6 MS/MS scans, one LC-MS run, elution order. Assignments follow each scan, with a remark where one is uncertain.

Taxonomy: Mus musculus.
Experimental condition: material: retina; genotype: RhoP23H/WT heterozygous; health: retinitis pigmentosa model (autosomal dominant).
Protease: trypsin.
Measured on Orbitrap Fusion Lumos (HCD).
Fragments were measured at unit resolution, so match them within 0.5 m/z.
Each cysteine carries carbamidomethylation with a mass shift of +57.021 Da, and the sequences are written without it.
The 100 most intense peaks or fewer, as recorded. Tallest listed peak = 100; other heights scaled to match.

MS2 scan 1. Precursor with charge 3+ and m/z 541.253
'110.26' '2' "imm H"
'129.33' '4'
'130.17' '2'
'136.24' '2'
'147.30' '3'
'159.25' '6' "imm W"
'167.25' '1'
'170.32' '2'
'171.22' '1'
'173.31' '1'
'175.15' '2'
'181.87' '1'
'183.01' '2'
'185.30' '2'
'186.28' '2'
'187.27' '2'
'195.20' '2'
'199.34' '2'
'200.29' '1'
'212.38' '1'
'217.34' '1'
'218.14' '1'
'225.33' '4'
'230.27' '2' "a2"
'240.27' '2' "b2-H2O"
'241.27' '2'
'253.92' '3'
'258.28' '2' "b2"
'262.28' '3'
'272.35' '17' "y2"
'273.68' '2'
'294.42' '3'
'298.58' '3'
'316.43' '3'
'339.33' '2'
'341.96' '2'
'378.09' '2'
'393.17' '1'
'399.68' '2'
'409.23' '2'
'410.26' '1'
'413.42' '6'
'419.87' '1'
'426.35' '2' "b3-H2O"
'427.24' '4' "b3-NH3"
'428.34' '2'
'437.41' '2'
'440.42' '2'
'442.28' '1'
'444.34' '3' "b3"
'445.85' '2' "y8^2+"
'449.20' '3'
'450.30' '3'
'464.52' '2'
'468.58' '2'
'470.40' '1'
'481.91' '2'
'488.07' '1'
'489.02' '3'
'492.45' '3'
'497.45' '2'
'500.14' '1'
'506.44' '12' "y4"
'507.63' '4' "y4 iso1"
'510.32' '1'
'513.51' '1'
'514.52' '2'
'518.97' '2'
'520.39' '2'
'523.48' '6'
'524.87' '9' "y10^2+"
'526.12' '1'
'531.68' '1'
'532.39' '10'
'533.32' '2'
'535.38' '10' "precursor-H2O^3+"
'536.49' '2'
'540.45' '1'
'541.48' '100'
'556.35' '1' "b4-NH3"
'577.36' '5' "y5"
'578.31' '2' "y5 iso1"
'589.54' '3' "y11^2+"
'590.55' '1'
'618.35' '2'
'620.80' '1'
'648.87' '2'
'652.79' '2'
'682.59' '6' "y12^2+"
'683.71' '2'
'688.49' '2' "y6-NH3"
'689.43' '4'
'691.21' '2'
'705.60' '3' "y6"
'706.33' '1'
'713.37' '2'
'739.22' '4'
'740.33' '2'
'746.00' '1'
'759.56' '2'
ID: QEWESAGQQAPHPR isolated at M+1
Posterior probability: 75%
Next best: QEWESAGQQ(+0.98)APHPR, 10%
Source protein: Drebrin-like protein (Dbnl, Q62418)

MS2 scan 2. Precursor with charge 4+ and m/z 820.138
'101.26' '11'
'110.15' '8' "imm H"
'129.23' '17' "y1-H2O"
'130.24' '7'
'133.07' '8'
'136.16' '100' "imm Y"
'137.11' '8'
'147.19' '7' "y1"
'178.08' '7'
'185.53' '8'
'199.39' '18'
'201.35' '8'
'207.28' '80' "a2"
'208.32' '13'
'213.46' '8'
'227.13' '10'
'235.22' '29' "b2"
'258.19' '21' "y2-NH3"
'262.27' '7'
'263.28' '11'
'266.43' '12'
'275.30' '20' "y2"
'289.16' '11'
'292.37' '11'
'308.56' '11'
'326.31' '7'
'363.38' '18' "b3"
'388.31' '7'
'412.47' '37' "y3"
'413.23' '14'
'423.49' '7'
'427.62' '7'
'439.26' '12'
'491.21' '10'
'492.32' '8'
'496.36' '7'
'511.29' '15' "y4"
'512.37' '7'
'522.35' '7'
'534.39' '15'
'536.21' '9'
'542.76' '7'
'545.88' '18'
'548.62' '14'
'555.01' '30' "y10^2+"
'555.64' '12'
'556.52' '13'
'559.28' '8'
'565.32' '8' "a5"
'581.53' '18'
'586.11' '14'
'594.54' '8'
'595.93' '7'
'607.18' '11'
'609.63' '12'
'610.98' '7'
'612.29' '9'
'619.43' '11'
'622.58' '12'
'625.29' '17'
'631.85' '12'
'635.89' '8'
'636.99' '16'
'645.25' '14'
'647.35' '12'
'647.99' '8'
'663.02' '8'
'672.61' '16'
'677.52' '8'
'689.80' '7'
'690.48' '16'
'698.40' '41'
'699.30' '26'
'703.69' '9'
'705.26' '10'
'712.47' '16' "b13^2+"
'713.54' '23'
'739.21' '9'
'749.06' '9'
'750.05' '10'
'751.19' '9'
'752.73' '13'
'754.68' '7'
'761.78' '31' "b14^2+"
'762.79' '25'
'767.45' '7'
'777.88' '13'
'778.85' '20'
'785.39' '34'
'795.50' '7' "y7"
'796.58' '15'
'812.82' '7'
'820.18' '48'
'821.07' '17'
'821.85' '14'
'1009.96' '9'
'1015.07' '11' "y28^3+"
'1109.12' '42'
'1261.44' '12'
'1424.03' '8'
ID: AYQETSGHLESGYVISGTCQPSEGNLVHQK isolated at M+1
Posterior probability: 35%
Next best: AYQETSGHLESGYVISGTCQPSEGN(+0.98)LVHQK, 25%; AYQETSGHLESGYVISGTCQPSEGNLVHQ(+0.98)K, 25%

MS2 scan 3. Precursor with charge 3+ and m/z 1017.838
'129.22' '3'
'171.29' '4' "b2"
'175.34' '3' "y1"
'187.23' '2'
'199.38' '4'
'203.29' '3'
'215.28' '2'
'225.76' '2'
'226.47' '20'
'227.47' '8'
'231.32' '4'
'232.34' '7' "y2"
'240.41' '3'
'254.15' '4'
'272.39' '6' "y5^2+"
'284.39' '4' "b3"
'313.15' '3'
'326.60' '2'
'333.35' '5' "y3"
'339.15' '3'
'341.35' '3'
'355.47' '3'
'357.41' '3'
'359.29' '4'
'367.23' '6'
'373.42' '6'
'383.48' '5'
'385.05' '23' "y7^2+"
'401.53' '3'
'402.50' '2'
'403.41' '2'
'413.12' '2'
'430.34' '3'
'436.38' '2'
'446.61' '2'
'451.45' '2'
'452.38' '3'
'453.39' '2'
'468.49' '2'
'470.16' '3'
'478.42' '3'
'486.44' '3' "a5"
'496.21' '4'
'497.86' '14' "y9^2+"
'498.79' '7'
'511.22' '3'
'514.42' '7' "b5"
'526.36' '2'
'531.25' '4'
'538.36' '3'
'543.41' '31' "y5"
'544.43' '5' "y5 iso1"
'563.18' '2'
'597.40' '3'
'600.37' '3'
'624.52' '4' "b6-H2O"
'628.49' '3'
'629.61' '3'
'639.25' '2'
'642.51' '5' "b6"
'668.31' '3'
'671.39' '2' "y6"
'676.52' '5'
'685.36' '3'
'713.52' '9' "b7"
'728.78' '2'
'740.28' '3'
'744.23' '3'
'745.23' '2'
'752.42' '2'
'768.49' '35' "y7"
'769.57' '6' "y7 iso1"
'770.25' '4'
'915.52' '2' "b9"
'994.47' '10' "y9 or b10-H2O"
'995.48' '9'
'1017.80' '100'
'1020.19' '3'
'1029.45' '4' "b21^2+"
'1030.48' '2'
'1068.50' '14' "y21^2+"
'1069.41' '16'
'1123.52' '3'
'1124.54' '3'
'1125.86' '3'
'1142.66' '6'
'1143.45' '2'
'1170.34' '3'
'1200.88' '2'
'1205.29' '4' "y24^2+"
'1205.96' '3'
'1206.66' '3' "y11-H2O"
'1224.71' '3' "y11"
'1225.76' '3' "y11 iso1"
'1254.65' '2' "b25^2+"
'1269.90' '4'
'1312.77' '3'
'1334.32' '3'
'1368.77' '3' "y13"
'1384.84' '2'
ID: LGLTEQASDPKPGASTEGSTEPEPQPLTGR isolated at M+1
Posterior probability: 90%
Modifications: none
Source protein: Telomeric repeat-binding factor 2-interacting protein 1 (Terf2ip, Q91VL8)

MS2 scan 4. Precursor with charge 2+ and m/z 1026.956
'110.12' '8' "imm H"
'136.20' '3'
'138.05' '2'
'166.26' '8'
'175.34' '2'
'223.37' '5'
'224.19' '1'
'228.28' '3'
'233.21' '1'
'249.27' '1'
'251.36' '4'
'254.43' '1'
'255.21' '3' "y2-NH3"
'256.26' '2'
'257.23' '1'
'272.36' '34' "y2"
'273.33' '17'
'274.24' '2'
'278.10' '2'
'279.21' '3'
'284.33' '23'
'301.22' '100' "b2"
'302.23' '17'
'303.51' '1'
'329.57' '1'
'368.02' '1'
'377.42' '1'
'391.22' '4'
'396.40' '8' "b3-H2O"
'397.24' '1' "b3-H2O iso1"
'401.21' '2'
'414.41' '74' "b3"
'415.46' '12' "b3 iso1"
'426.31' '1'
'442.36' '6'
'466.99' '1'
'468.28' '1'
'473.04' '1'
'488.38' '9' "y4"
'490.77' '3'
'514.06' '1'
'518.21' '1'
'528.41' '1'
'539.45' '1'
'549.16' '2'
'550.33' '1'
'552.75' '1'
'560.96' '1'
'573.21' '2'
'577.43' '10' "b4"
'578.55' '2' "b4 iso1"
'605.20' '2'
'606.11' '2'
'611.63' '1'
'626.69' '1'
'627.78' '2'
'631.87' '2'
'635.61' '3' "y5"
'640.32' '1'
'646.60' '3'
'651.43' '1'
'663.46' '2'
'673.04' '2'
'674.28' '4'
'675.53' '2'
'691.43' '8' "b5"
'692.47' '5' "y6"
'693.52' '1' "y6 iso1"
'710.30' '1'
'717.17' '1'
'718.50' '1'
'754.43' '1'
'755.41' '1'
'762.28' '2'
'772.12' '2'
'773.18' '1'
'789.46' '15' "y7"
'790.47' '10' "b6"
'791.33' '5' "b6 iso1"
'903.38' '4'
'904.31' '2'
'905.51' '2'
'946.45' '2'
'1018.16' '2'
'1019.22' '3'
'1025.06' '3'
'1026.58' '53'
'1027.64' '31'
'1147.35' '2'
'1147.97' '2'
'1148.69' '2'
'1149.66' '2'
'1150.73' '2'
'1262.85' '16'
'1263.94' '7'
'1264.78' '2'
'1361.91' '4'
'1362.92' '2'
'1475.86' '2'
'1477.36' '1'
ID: YHIYNVDEDNPGFSEPR isolated at M+1
Posterior probability: 90%
Modifications: none
Source protein: Rhodopsin kinase GRK1 (Grk1, Q9WVL4)

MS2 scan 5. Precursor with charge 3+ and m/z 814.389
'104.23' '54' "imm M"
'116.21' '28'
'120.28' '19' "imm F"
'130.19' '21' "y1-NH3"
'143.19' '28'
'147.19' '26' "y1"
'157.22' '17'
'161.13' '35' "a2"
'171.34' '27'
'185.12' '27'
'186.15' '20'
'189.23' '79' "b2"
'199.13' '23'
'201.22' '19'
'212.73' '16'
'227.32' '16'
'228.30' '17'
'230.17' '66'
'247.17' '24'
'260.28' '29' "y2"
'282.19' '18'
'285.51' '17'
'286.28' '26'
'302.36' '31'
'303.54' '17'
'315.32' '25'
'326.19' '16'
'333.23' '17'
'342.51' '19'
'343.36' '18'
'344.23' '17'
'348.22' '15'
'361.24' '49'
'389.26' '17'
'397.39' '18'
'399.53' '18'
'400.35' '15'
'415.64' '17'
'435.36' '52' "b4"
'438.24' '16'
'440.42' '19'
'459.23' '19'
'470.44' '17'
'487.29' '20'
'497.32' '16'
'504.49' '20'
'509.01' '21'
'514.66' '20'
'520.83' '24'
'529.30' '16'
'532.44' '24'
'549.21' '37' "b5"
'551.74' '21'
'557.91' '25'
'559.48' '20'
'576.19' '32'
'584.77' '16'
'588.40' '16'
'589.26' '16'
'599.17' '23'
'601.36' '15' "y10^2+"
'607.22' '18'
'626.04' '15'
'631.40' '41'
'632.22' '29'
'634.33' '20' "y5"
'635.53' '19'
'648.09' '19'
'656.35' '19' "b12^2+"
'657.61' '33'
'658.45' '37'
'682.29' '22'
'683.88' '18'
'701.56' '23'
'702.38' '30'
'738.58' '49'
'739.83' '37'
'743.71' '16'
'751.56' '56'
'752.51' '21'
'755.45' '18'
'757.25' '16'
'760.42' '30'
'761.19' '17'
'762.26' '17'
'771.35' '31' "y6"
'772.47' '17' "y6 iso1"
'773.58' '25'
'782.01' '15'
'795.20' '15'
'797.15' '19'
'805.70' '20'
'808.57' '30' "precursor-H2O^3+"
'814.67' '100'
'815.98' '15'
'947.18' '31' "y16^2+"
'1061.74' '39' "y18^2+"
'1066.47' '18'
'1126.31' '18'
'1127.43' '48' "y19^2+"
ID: STMDNPTTTQYAN(+0.98)LMHNFILK
Posterior probability: 35%
Next best: STMDNPTTTQYANLMHN(+0.98)FILK, 30%; STMDNPTTTQ(+0.98)YANLMHNFILK, 20%
Source protein: Dynein light chain roadblock-type 1 (Dynlrb1, P62627)

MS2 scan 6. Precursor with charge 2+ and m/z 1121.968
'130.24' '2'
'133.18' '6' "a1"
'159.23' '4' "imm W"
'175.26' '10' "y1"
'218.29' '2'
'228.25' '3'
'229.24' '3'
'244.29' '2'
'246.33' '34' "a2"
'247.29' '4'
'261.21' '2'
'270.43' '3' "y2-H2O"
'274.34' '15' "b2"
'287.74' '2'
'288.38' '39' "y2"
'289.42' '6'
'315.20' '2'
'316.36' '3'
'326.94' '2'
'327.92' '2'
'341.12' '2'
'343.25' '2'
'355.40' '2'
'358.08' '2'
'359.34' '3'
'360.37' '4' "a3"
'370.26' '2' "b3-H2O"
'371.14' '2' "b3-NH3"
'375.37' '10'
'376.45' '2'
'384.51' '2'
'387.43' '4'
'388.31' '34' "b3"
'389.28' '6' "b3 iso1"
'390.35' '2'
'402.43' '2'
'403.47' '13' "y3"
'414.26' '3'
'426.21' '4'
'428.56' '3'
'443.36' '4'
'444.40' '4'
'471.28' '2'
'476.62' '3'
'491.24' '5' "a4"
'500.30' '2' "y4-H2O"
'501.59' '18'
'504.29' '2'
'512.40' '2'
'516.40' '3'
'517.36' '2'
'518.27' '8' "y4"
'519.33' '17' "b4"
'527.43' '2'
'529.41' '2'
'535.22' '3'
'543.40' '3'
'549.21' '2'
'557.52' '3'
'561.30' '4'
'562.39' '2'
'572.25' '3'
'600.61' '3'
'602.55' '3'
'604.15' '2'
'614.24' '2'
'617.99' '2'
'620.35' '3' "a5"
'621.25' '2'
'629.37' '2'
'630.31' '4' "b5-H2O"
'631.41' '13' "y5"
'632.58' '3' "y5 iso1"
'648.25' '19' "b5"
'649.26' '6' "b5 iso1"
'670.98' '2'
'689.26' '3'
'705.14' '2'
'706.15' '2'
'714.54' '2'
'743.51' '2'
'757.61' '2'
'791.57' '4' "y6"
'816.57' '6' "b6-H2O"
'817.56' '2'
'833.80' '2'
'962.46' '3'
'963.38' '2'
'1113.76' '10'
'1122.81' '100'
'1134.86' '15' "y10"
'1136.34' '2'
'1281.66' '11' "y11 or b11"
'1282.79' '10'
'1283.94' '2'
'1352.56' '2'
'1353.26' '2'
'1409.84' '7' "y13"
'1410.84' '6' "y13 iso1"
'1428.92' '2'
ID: CINMEWGAFGDNGCLDDIR
Posterior probability: 99%
Modifications: only the fixed ones
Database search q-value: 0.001
Source protein: Hexokinase-1 (Hk1, P17710)